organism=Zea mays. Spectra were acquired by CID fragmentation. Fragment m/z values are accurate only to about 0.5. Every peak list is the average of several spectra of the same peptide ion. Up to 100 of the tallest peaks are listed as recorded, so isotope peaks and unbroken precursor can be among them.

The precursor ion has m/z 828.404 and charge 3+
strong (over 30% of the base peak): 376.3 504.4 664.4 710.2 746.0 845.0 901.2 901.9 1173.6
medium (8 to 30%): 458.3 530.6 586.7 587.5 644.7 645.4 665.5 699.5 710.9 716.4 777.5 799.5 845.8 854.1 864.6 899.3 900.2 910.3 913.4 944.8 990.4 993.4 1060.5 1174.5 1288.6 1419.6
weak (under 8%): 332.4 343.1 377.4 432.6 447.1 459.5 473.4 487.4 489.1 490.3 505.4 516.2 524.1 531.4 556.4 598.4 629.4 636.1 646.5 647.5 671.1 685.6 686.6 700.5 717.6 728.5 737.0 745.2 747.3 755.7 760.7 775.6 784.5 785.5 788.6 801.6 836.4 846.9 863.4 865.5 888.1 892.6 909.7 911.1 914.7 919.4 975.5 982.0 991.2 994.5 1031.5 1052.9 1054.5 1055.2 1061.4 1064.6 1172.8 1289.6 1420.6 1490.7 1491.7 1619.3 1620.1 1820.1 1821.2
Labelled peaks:
- y1, 376.3
- y1 isotope, 377.4
- y2-NH3, 487.4
- y2, 504.4
- y2 isotope, 505.4
- b2, 556.4
- b8++, 587.5
- y8++, 598.4
- b9++, 644.7
- y3, 664.4
- y3 isotope, 665.5
- b10++, 710.2
- b11++, 746.0
- y4, 777.5
- b5, 784.5
- b13-H2O++, 845.0
- b13++, 854.1
- y5, 864.6
- y5 isotope, 865.5
- b14++, 910.3
- b6, 913.4
- y6-H2O, 975.5
- b15++, 990.4
- y6, 993.4
- y6 isotope, 994.5
- b16++, 1054.5
- b7, 1060.5
- b7 isotope, 1061.4
- y7, 1064.6
- b8, 1173.6
- b8 isotope, 1174.5
- b9, 1288.6
- b9 isotope, 1289.6
- b10, 1419.6
- b10 isotope, 1420.6
- b11, 1490.7
- b11 isotope, 1491.7
Putative IDs:
  [TMT6plex]-YYGGNEFIDMAESLC[Carbamidomethyl]QK[TMT6plex]: 0.99
Elemental formula: C104[13C]8H169N23[15N]2O34S2
Theoretical neutral mass: 2482.1914 Da
Intensity explained: 58%
Order taken from the database: Y1-Y2, G3-N5